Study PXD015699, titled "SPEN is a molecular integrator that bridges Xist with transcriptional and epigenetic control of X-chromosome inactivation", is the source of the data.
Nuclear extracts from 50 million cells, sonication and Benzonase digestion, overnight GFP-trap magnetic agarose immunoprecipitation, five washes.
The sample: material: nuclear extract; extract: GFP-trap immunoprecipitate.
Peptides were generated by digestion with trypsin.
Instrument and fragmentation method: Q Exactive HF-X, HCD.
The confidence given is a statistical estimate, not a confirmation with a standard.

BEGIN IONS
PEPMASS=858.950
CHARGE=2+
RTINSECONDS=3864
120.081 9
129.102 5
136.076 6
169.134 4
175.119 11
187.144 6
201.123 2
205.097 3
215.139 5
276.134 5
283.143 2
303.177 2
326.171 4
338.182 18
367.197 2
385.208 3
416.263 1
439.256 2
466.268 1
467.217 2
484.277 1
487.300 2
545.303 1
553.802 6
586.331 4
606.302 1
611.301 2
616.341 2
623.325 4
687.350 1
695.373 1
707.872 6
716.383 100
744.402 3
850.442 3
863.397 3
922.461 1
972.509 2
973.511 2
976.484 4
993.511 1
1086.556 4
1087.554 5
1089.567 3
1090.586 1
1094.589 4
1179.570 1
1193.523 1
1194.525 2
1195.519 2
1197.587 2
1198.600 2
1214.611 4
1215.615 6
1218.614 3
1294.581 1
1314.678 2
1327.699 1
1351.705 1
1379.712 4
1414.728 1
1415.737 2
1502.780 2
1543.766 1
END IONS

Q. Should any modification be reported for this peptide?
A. The answer is no.

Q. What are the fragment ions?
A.
m/z 175.119: y1 +R
m/z 338.182: y2 +Y
m/z 623.325: y4 +RE
m/z 993.511: y7 +LQE
m/z 553.802: y8^2+ +I
m/z 716.383: y11^2+ +PVE
m/z 611.301: b6
m/z 1379.712: b12
m/z 606.302: y4-NH3
m/z 863.397: y6-NH3
m/z 976.484: y7-NH3
m/z 1089.567: y8-NH3
m/z 1218.614: y9-NH3
m/z 1414.728: y11-NH3
m/z 707.872: y11-NH3^2+
m/z 850.442: p-NH3^2+
m/z 326.171: internal LDP
m/z 439.256: internal PVEI
m/z 484.277: internal EILQ
m/z 136.076: immonium Y
m/z 1415.737: y11-NH3 13C

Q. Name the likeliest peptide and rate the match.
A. GLDPVEILQEREYR
Probability correct: 99%

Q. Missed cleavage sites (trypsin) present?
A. 1 found, after R11.

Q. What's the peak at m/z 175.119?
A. m/z 175.119 = y1; the last residue (R), charge 1+.